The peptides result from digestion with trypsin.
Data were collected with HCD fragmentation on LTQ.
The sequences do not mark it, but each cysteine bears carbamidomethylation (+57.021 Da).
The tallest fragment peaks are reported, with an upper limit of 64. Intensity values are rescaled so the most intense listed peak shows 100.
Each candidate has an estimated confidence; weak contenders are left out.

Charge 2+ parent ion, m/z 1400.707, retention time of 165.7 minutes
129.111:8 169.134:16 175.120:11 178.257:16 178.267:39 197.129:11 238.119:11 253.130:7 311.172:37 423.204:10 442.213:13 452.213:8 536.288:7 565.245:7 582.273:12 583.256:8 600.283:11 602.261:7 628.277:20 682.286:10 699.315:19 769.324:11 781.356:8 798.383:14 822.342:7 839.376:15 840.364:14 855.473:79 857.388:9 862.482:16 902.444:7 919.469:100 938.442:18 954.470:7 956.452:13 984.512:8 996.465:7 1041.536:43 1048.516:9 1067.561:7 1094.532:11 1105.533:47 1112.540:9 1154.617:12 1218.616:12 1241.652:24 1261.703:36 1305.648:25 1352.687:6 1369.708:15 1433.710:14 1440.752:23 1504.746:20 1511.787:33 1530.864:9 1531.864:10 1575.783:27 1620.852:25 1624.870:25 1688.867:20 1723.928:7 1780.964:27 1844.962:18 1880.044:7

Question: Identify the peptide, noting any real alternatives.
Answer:
  GTPVNMGEAVGVIAAQSIGEPGTQLTM[+15.9949]R 99%

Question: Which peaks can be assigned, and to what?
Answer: 169.13 = int. PV-28, 175.12 = y1, 197.13 = int. PV, 238.12 = b3-18, 311.17 = int. PVN, 423.20 = y3, 442.21 = int. PVNM, 452.21 = b5-17, 536.29 = y4, 582.27 = b6-18, 583.26 = b6-17, 600.28 = b6, 628.28 = int. PVNMGE, 769.32 = b8-17, 839.38 = b9-18, 840.36 = b9-17, 855.47 = y8-64, 857.39 = b9, 902.44 = y8-17, 919.47 = y8, 938.44 = b10-18, 956.45 = b10, 984.51 = y9-64, 1041.54 = y10-64, 1048.52 = y9, 1094.53 = b12-18, 1105.53 = y10, 1112.54 = b12, 1154.62 = y11-64, 1218.62 = y11, 1241.65 = y12-64, 1305.65 = y12, 1369.71 = y13-64, 1433.71 = y13, 1440.75 = y14-64, 1504.75 = y14, 1511.79 = y15-64, 1575.78 = y15, 1624.87 = y16-64, 1688.87 = y16, 1723.93 = y17-64, 1780.96 = y18-64, 1844.96 = y18

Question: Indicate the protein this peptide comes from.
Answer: DNA-directed RNA polymerase subunit beta' (rpoC, Q2K9M3), residues 903 to 930.